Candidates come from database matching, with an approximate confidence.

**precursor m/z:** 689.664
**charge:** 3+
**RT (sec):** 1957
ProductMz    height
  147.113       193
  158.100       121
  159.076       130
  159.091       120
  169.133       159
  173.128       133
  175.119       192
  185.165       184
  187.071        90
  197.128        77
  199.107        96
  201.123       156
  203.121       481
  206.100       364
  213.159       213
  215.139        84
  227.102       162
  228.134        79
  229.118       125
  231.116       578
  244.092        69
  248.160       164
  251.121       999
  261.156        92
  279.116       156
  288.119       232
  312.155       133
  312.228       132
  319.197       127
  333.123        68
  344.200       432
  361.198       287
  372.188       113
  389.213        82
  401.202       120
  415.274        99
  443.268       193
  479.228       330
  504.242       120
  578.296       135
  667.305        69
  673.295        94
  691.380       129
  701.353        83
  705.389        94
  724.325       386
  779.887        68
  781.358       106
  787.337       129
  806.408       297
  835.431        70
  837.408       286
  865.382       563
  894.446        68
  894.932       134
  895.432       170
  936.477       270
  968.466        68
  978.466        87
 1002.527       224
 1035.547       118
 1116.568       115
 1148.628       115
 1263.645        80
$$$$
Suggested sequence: MFTEGTHFNPVDLVC(cam)ATK (secure, 99%)
Modifications: carbamidomethylation on C15
Calculated mass: 2065.9601 Da
Matched intensity: 33%
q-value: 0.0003
Precursor neutral mass: 2065.970 Da
Interpreted peaks: 147.113: y1, 248.160: y2, 251.121: a2, 279.116: b2, 288.119: internal-TEG, 312.155: internal-PVD, 319.197: y3, 333.123: internal-C(cam)AT, 479.228: y4, 578.296: y5, 691.380: y6, 779.887: y14++, 806.408: y7, 894.932: y16++, 895.432: y16++ iso1, 968.466: y17++, 1002.527: y9, 1116.568: y10, 1263.645: y11

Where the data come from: Proteolysis: trypsin. Instrument used: Q Exactive. Fragmentation used: HCD.